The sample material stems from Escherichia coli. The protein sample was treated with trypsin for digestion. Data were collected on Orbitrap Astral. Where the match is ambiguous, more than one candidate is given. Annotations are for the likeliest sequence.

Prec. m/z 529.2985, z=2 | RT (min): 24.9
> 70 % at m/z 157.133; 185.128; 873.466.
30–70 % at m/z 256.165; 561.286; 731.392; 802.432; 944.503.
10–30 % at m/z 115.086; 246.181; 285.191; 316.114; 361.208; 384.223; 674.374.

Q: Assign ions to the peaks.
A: a2 157.133, b2 185.128, y2 246.181, b3 256.165, internal AED 316.114, y3 361.208, b5 384.223, y5 561.286, y6 674.374, y7 731.392, y8 802.432, y9 873.466, y10 944.503

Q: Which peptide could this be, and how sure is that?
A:
- LAAAGIAEDVK (prob. 99%)